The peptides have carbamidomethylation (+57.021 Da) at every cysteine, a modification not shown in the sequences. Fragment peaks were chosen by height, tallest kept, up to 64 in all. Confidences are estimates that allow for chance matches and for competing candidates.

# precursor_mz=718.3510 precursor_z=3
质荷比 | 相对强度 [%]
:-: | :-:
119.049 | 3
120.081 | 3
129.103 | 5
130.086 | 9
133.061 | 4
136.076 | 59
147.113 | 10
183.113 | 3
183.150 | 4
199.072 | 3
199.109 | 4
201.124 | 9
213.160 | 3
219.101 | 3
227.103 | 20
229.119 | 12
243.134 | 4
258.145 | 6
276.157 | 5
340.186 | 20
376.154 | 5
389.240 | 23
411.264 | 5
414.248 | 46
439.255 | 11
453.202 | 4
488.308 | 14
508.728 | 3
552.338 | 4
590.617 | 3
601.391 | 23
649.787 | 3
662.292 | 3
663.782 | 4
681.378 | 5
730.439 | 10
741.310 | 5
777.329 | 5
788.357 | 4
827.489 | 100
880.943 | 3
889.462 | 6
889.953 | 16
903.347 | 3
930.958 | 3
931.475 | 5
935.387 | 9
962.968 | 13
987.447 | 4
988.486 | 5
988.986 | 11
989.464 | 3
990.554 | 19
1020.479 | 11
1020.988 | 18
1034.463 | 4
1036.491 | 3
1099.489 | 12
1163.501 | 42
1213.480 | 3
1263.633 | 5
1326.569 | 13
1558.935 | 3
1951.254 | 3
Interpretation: LDM[+15.9949]GSRVDGSEYPELVLEK [very strong, 99%]
PTMs: oxidation on M3
Formula: C92H149N23O34S
Monoisotopic mass: 2152.0358 Da
Explained intensity: 82%
Bonds covered: 13 of 18
Source protein: Protocadherin alpha-C1 (PCDHAC1, Q9H158)
Species: Homo sapiens
Residues whose order the peaks leave open: G4-D8, G9-S10
Labelled peaks: 129.103 -> y1-H2O, 130.086 -> y1-NH3, 136.076 -> imm(Y), 147.113 -> y1, 199.109 -> internal-PE-CO, 201.124 -> a2, 213.160 -> internal-LV, 227.103 -> internal-PE, 229.119 -> b2, 243.134 -> internal-EL, 258.145 -> y2-H2O, 276.157 -> y2, 340.186 -> internal-PEL, 376.154 -> b3, 389.240 -> y3, 414.248 -> y7^2+, 439.255 -> internal-PELV, 488.308 -> y4, 508.728 -> b10-H2O^2+, 552.338 -> internal-PELVL, 601.391 -> y5, 663.782 -> b12^2+, 681.378 -> internal-PELVLE, 730.439 -> y6, 827.489 -> y7, 880.943 -> y16-NH3^2+, 889.462 -> y16^2+, 962.968 -> y17^2+, 988.486 -> y18-CH4SO^2+, 988.986 -> y18-CH4SO^2+ iso1, 990.554 -> y8, 1020.479 -> y18^2+, 1020.988 -> y18^2+ iso1, 1034.463 -> b10, 1163.501 -> b11, 1263.633 -> y11, 1326.569 -> b12

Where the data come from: The sample was taken from Homo sapiens. The proteins underwent trypsin digestion. Fragmentation = HCD.